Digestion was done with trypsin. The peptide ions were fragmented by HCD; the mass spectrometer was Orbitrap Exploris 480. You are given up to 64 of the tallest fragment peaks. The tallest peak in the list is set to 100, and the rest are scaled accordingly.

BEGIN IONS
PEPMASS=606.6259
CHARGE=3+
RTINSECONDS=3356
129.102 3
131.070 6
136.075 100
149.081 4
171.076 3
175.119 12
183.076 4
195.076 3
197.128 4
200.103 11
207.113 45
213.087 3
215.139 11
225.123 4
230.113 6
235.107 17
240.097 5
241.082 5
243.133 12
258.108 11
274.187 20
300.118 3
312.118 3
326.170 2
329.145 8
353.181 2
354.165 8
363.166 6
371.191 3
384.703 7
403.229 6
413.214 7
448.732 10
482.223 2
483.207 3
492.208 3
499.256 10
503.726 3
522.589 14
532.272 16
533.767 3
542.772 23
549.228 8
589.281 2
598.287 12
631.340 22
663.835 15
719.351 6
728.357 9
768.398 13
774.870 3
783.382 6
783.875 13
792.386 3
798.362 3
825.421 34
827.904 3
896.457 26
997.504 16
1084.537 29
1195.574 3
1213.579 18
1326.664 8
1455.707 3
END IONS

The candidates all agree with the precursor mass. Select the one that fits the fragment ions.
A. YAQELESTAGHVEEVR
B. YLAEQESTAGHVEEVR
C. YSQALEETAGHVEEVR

Answer A: YAQELESTAGHVEEVR.

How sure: firm, 99%
Fragment annotation: immonium Y = 136.075 | y1 = 175.119 | internal AQ = 200.103 | a2 = 207.113 | internal EL-CO = 215.139 | internal EL-H2O = 225.123 | internal TAG = 230.113 | b2 = 235.107 | internal QE-H2O = 240.097 | internal EL = 243.133 | internal QE = 258.108 | y2 = 274.187 | internal AQE = 329.145 | internal QEL-H2O = 353.181 | b3 = 363.166 | internal QEL = 371.191 | y6^2 = 384.703 | y3 = 403.229 | y7^2 = 413.214 | y8^2 = 448.732 | b4 = 492.208 | y9^2 = 499.256 | y4 = 532.272 | y10-H2O^2 = 533.767 | y10^2 = 542.772 | y11-H2O^2 = 598.287 | y5 = 631.340 | y12^2 = 663.835 | y13-H2O^2 = 719.351 | y13^2 = 728.357 | y6 = 768.398 | y14-H2O^2 = 783.382 | y14-NH3^2 = 783.875 | y14^2 = 792.386 | y7 = 825.421 | y15^2 = 827.904 | y8 = 896.457 | y9 = 997.504 | y10 = 1084.537 | y11-H2O = 1195.574 | y11 = 1213.579 | y12 = 1326.664 | y13 = 1455.707